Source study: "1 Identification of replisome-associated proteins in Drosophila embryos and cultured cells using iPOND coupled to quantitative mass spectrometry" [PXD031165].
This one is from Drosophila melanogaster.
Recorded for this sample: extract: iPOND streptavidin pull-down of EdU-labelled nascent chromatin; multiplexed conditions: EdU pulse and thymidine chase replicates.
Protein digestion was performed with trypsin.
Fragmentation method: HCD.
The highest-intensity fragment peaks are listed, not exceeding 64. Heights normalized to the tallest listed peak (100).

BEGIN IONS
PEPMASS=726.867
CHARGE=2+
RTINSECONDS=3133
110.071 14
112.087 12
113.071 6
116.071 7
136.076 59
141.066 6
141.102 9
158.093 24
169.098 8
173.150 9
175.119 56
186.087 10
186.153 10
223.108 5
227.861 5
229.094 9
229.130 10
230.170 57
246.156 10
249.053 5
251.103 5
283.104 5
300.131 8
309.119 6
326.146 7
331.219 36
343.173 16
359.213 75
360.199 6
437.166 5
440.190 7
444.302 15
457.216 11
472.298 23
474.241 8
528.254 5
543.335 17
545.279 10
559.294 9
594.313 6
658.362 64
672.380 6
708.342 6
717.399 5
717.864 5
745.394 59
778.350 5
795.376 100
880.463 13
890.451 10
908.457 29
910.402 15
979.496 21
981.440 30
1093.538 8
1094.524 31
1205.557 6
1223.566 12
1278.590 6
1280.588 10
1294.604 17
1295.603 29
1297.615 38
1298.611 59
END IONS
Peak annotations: 112.087 = Imm-R-NH3; 136.076 = Imm-Y; 158.093 = y1-NH3+; 175.119 = y1+; 186.087 = internal AN; 223.108 = internal SY-CO; 229.094 = internal NN; 229.130 = y2-NH3+; 230.170 = intact tag; 246.156 = y2+; 251.103 = internal SY; 300.131 = internal ANN; 331.219 = a1+; 343.173 = y3-NH3+; 359.213 = b1+; 360.199 = y3+; 437.166 = internal ADSY; 444.302 = a2+; 457.216 = y4-NH3+; 472.298 = b2+; 474.241 = y4+; 528.254 = y5-NH3+; 543.335 = b3+; 545.279 = y5+; 658.362 = b4+; 708.342 = y6+; 717.399 = a5+; 717.864 = precursor-H2O++; 745.394 = b5+; 778.350 = y7-NH3+; 795.376 = y7+; 880.463 = a6+; 890.451 = b6-H2O+; 908.457 = b6+; 910.402 = y8+; 979.496 = b7+; 981.440 = y9+; 1093.538 = b8+; 1094.524 = y10+
Best hit: (tmt)-EIADSYANNAR
Estimated confidence: 99%
Bonds covered: 10 of 10
From protein: STING ER exit protein (Steep1, Q9V412)
Location: 198-208
Observed mass: 1451.719 Da
Residues the ladder does not order: none